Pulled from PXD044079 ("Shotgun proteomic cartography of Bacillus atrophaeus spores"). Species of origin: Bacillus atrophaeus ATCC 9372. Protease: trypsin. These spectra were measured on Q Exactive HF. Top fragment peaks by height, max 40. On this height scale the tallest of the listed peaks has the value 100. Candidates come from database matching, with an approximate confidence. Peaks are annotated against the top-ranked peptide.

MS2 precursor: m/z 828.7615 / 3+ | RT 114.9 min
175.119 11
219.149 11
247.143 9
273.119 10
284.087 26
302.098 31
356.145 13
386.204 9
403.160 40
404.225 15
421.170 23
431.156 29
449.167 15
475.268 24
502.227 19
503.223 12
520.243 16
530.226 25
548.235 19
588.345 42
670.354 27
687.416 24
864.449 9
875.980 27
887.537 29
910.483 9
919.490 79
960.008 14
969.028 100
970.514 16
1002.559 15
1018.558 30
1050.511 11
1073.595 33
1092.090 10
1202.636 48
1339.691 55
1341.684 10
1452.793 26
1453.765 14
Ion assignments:
175.119  y1
404.225  y3
475.268  y4
588.345  y5
687.416  y6
887.537  y8
1002.559  y9
1073.595  y10
1202.636  y11
1339.691  y12
670.354  y12^2
1452.793  y13
875.980  y16^2
919.490  y17^2
969.028  y18^2
1018.558  y19^2
1092.090  y20^2
302.098  b3
449.167  b4
548.235  b5
910.483  y17-18^2
960.008  y18-18^2
284.087  b3-18
431.156  b4-18
530.226  b5-18
421.170  a4
520.243  a5
219.149  internal FV-28
247.143  internal FV
273.119  internal SGQ
386.204  internal SGQI
Peptide: EGDFVVSGQILHEADSLVLATQR
Confidence in the match: 0.99
PTMs: none
Calculated mass: 2483.2656 Da
Precursor error: -1.2 ppm
Cleavages seen: 16 of 22
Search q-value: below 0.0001
Species: Bacillus atrophaeus
Observed mass: 2483.263 Da
Residues whose order the peaks leave open: E1-D3, G8-I10, S16-L17, T21-Q22